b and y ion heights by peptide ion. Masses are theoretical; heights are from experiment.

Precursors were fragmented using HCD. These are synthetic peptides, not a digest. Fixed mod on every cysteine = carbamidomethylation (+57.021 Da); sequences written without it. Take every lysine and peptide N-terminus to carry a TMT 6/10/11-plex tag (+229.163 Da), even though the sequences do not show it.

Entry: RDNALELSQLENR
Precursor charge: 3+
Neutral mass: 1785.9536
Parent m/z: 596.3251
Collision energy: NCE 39
1. 175.119 = 240 <y1>
2. 193.639 = 30 <b1^2>
3. 251.153 = 270 <b2^2>
4. 289.162 = 500 <y2>
5. 308.174 = 190 <b3^2>
6. 343.693 = 220 <b4^2>
7. 373.693 = 10 <y6^2>
8. 400.235 = 300 <b5^2>
9. 418.204 = 160 <y3>
10. 464.756 = 999 <b6^2>
11. 501.298 = 50 <b2>
12. 521.298 = 270 <b7^2>
13. 531.289 = 270 <y4>
14. 564.814 = 210 <b8^2>
15. 615.341 = 110 <b3>
16. 628.843 = 330 <b9^2>
17. 659.347 = 170 <y5>
18. 685.385 = 70 <b10^2>
19. 686.378 = 90 <b4>
20. 746.379 = 509 <y6>
21. 749.907 = 100 <b11^2>
22. 799.462 = 50 <b5>
23. 806.928 = 40 <b12^2>
24. 859.463 = 230 <y7>
25. 928.505 = 110 <b6>
26. 988.506 = 140 <y8>
27. 1041.589 = 20 <b7>
28. 1101.590 = 30 <y9>
29. 1128.621 = 20 <b8>
30. 1172.627 = 10 <y10>
31. 1256.680 = 10 <b9>
32. 1286.670 = 20 <y11>
END

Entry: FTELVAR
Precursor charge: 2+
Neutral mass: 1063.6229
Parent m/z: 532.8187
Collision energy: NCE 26
1. 175.119 = 999 <y1>
2. 246.156 = 80 <y2>
3. 345.224 = 30 <y3>
4. 377.239 = 220 <b1>
5. 458.309 = 529 <y4>
6. 478.286 = 100 <b2>
7. 587.351 = 60 <y5>
8. 607.329 = 679 <b3>
9. 688.399 = 300 <y6>
10. 720.413 = 679 <b4>
11. 819.481 = 799 <b5>
12. 890.518 = 699 <b6>
END

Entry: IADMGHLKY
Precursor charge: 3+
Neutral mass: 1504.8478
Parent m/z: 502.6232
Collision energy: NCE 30
1. 182.081 = 20 <y1>
2. 343.254 = 30 <b1>
3. 395.245 = 360 <y4^2>
4. 414.291 = 30 <b2>
5. 423.755 = 70 <y5^2>
6. 427.723 = 999 <b6^2>
7. 484.265 = 250 <b7^2>
8. 489.276 = 440 <y6^2>
9. 529.318 = 809 <b3>
10. 539.339 = 939 <y2>
11. 546.789 = 10 <y7^2>
12. 582.308 = 40 <y8^2>
13. 652.423 = 639 <y3>
14. 660.359 = 110 <b4>
15. 717.380 = 729 <b5>
16. 789.482 = 30 <y4>
17. 846.503 = 30 <y5>
18. 854.439 = 40 <b6>
END

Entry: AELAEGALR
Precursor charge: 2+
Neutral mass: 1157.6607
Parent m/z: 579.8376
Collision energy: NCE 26
1. 175.119 = 849 <y1>
2. 301.207 = 190 <b1>
3. 416.262 = 999 <y4>
4. 430.250 = 390 <b2>
5. 543.334 = 250 <b3>
6. 614.371 = 260 <b4>
7. 616.341 = 180 <y6>
8. 729.425 = 350 <y7>
9. 743.414 = 849 <b5>
10. 800.435 = 150 <b6>
11. 858.468 = 240 <y8>
12. 871.472 = 649 <b7>
13. 984.556 = 699 <b8>
END

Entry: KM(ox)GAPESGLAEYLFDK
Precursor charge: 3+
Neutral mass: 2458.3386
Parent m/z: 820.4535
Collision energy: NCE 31
1. 294.218 = 20 <b1^2>
2. 319.689 = 10 <y3^2>
3. 367.735 = 20 <b2^2>
4. 376.276 = 769 <y1>
5. 396.246 = 30 <b3^2>
6. 431.765 = 280 <b4^2>
7. 457.763 = 10 <y5^2>
8. 480.291 = 20 <b5^2>
9. 491.303 = 450 <y2>
10. 544.812 = 210 <b6^2>
11. 587.428 = 50 <b1>
12. 588.328 = 140 <b7^2>
13. 616.839 = 350 <b8^2>
14. 638.371 = 999 <y3>
15. 673.381 = 490 <b9^2>
16. 708.900 = 460 <b10^2>
17. 751.455 = 549 <y4>
18. 773.421 = 789 <b11^2>
19. 854.953 = 390 <b12^2>
20. 862.522 = 100 <b4>
21. 911.495 = 200 <b13^2>
22. 914.518 = 330 <y5>
23. 985.029 = 20 <b14^2>
24. 1042.542 = 60 <b15^2>
25. 1043.561 = 180 <y6>
26. 1088.617 = 20 <b6>
27. 1114.598 = 140 <y7>
28. 1227.682 = 20 <y8>
29. 1232.671 = 10 <b8>
30. 1284.704 = 20 <y9>
31. 1371.736 = 20 <y10>
32. 1416.792 = 10 <b10>
END

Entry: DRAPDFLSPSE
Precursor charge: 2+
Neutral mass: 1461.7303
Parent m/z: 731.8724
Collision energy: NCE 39
1. 148.060 = 60 <y1>
2. 235.092 = 340 <y2>
3. 332.145 = 509 <y3>
4. 345.197 = 100 <b1>
5. 392.711 = 999 <b5^2>
6. 419.177 = 90 <y4>
7. 466.245 = 210 <b6^2>
8. 501.298 = 110 <b2>
9. 522.787 = 130 <b7^2>
10. 566.303 = 130 <b8^2>
11. 572.335 = 30 <b3>
12. 614.830 = 30 <b9^2>
13. 658.346 = 20 <b10^2>
14. 784.415 = 290 <b5>
15. 931.484 = 80 <b6>
16. 1044.568 = 30 <b7>
17. 1118.548 = 10 <y10>
18. 1131.600 = 40 <b8>
END

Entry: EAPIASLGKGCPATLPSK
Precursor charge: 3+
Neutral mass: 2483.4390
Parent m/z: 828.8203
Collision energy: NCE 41
1. 337.226 = 10 <y4^2>
2. 359.213 = 699 <b1>
3. 376.276 = 280 <y1>
4. 430.250 = 529 <b2>
5. 463.308 = 90 <y2>
6. 527.303 = 100 <b3>
7. 560.361 = 999 <y3>
8. 640.387 = 150 <b4>
9. 663.413 = 60 <b9^2>
10. 673.445 = 140 <y4>
11. 691.924 = 60 <b10^2>
12. 711.424 = 130 <b5>
13. 758.950 = 30 <y10^2>
14. 771.939 = 140 <b11^2>
15. 774.492 = 110 <y5>
16. 787.460 = 40 <y11^2>
17. 798.456 = 110 <b6>
18. 844.003 = 20 <y12^2>
19. 845.529 = 20 <y6>
20. 855.984 = 80 <b13^2>
21. 887.518 = 20 <y13^2>
22. 906.508 = 70 <b14^2>
23. 911.540 = 50 <b7>
24. 942.582 = 180 <y7>
25. 968.561 = 40 <b8>
26. 1028.105 = 50 <y16^2>
27. 1102.613 = 20 <y8>
28. 1159.634 = 40 <y9>
END

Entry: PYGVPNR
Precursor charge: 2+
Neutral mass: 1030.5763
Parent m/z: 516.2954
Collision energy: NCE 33
1. 175.119 = 779 <y1>
2. 289.162 = 20 <y2>
3. 327.223 = 10 <b1>
4. 386.215 = 220 <y3>
5. 490.286 = 140 <b2>
6. 542.305 = 200 <y5>
7. 547.308 = 360 <b3>
8. 646.376 = 999 <b4>
9. 705.368 = 110 <y6>
10. 857.472 = 280 <b6>
END

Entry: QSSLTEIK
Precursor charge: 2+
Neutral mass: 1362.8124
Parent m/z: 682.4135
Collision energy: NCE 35
1. 358.229 = 579 <b1>
2. 376.276 = 999 <y1>
3. 445.261 = 310 <b2>
4. 489.360 = 420 <y2>
5. 503.803 = 130 <y7^2>
6. 532.293 = 270 <b3>
7. 618.402 = 200 <y3>
8. 645.377 = 210 <b4>
9. 719.450 = 310 <y4>
10. 746.425 = 200 <b5>
11. 832.534 = 140 <y5>
12. 875.467 = 480 <b6>
13. 919.566 = 140 <y6>
14. 988.551 = 250 <b7>
15. 1006.598 = 340 <y7>
END